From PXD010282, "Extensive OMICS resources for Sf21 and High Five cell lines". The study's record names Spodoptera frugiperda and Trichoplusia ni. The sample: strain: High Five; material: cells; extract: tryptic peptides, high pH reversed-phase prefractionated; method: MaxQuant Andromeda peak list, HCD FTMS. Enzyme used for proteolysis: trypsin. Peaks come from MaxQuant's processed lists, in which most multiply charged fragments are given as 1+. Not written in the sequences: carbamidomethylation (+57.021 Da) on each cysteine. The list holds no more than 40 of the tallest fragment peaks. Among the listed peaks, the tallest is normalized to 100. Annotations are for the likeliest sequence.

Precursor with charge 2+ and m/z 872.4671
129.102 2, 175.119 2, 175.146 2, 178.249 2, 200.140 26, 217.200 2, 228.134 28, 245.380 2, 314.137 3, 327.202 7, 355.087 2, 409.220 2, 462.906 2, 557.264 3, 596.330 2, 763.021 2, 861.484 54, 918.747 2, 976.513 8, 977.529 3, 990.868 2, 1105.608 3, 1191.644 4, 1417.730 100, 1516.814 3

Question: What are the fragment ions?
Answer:
175.119  y1
200.140  a2
228.134  b2
314.137  internal PES
327.202  b3
409.220  y3
596.330  y10++
861.484  y7
976.513  y8
1191.644  y10
1417.730  y12
1516.814  y13

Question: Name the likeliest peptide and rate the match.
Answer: NIVPESKDPILEFSR
Probability: 99%

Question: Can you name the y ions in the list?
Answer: y1, y3, y7, y8, y10, y12 and y13.

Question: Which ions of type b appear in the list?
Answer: b2 and b3.